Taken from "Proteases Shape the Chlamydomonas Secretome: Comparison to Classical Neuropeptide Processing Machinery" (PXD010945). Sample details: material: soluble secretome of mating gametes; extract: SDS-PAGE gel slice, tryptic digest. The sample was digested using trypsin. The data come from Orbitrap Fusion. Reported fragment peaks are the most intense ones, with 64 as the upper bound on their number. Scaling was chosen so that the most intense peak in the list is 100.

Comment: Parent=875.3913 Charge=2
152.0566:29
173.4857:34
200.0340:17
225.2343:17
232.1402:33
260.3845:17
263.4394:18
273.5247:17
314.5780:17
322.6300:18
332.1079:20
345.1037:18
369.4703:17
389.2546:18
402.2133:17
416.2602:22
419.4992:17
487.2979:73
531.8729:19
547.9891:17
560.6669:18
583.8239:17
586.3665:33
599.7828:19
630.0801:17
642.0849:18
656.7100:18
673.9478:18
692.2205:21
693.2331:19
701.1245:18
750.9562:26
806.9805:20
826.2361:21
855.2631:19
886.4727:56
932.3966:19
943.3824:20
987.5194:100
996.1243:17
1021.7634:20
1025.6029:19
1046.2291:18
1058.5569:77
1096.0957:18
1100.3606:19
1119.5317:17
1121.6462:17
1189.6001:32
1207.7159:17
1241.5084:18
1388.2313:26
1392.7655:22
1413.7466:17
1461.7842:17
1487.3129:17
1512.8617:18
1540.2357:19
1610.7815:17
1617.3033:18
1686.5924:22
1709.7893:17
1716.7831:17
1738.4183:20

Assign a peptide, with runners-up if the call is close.
SEDNDMATDNAVAALGR, 99%

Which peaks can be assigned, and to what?
987.52 = y10, 1058.56 = y11, 487.30 = y5, 886.47 = y9, 232.14 = y2, 586.37 = y6, 1189.60 = y12, 416.26 = y4, 692.22 = b6, 332.11 = b3, 345.10 = int. DND

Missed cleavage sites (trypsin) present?
No missed cleavages.

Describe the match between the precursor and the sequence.
The calculated m/z is 875.3890, so the error is +2.6 ppm.